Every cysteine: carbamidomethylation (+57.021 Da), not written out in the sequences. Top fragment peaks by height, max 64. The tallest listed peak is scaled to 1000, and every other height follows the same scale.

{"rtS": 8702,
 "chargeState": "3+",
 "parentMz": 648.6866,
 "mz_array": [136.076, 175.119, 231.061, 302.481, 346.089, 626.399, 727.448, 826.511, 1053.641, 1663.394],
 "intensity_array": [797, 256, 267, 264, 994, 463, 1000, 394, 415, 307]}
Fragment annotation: 175.119 -> y1 +R | 626.399 -> y5 | 727.448 -> y6 +T | 826.511 -> y7 +V | 1053.641 -> y10 +GGL | 231.061 -> b2 +DD | 346.089 -> b3 +D | 136.076 -> Y immonium
Candidate sequences:
1. DDDVLGYLGGLVTPLLQR [0.90]
Chemical formula: C87H142N22O28
Calculated mass: 1943.0364 Da
Error: +0.8 ppm
Intensity explained: 89%
Backbone bonds with an ion: 7 of 17
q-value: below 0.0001
Precursor neutral mass: 1943.038 Da

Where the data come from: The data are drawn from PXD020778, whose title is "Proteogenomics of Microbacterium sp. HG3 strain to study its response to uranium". This one is from Microbacterium sp. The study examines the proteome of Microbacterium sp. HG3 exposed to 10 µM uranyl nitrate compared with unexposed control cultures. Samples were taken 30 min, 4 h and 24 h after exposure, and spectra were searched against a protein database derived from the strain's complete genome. Experimental condition: strain: HG3. The protein sample was treated with trypsin for digestion. The data come from Q Exactive HF.